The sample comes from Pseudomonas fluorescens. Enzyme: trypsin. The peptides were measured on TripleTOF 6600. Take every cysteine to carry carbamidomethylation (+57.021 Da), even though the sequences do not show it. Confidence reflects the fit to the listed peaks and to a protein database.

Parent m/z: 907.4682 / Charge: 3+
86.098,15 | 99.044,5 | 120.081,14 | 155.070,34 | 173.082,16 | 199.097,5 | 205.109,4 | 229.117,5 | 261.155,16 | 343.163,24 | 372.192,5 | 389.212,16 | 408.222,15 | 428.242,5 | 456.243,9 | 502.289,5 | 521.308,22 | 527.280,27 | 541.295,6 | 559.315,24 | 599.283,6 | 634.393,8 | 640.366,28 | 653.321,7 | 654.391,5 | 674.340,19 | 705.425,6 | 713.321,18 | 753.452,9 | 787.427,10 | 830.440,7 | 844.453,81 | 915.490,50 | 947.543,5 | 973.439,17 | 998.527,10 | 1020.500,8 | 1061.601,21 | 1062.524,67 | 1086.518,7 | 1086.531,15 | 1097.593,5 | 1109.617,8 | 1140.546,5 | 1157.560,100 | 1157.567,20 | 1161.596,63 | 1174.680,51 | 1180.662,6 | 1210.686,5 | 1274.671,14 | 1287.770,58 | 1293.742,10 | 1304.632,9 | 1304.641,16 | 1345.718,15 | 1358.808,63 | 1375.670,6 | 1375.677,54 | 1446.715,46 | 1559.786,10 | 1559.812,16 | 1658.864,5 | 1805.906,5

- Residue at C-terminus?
  That is lysine (K).

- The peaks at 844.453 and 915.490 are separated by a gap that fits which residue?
  The residue matching the gap of 71.037 is alanine (A), residue mass 71.037.

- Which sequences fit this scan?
  - FPDPAANPYLAFAALVM[+15.9949]AGLDGIQNK - 0.99

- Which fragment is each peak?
  immonium L/I: 86.098
immonium F: 120.081
internal-LD: 229.117
y(2): 261.155
internal-GLDG: 343.163
y(3)-NH3: 372.192
y(3): 389.212
y(4): 502.289
y(5): 559.315
b(6): 599.283
y(6): 674.340
b(7): 713.321
y(7): 787.427
y(8): 844.453
y(9): 915.490
b(9): 973.439
y(10)-CH4SO: 998.527
y(10): 1062.524
b(10): 1086.531
y(11)-CH4SO: 1097.593
b(11)-NH3: 1140.546
b(11): 1157.560
y(11): 1161.596
y(12)-CH4SO: 1210.686
y(12): 1274.671
b(12): 1304.632
y(13): 1345.718
b(13): 1375.670
b(14): 1446.715
b(15): 1559.786
b(16): 1658.864
b(17): 1805.906

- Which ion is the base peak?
  m/z 1157.560 is due to b(11), that is, the first 11 residues (FPDPAANPYLA), charge 1+.

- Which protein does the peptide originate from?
  Glutamine synthetase (glnA, A0A5E6MZZ6), residues 360 to 385; the same sequence is also encoded elsewhere (other genes: 3).

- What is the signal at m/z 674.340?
  Assignment for m/z 674.340: y(6), i.e. the last 6 residues (DGIQNK), charge 1+.

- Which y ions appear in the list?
  y2, y3, y4, y5, y6, y7, y8, y9, y10, y11, y12 and y13.